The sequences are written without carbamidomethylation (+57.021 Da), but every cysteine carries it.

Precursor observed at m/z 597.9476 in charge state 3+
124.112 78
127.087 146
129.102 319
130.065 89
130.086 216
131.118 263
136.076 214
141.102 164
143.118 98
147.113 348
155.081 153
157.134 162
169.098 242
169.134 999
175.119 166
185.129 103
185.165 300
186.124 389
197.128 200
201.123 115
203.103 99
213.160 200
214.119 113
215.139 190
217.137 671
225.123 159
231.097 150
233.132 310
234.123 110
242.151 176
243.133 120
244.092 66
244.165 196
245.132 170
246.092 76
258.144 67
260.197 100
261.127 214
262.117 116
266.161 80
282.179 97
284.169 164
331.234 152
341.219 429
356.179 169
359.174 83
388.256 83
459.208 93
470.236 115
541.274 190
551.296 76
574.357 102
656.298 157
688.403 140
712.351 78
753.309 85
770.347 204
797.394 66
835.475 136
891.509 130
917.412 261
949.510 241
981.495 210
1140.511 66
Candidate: M[+15.9949]LTELDGVFNDAGEHK
Assignment confidence: almost certain
Close rivals: none in contention
Formula: C76H118N20O28S
Calculated monoisotopic mass: 1790.8145 Da
Intensity explained: 27%
Cleavages seen: 8 of 15
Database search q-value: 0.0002
Protein match: glutamate synthase (NADH) (CELE_W07E11.1, K8F7V7)
Position in protein: 1287-1302
Protein's organism: Caenorhabditis elegans
Precursor neutral mass: 1790.821 Da
Residues whose order the peaks leave open: M1-L2, T3-V8, G13-E14
Peak identities: y1 = 147.113, y1-H2O = 129.102, a2 = 233.132, y8 = 917.412, y1-NH3 = 130.086, b2 = 261.127, y7 = 770.347, b2-CH4SO = 197.128, y5 = 541.274, y2 = 284.169, y6 = 656.298, y4 = 470.236, y8^2 = 459.208, y7-NH3 = 753.309, y2-H2O = 266.161, b7-CH4SO = 712.351, internal-DAG = 244.092

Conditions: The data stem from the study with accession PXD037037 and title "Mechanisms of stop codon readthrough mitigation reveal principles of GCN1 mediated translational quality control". The study's record names Caenorhabditis elegans and Homo sapiens. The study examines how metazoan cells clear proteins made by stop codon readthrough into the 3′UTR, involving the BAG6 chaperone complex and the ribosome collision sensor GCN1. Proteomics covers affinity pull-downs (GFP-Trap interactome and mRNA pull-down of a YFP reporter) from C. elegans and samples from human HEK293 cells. enzyme=trypsin. Measured on Q Exactive HF (HCD).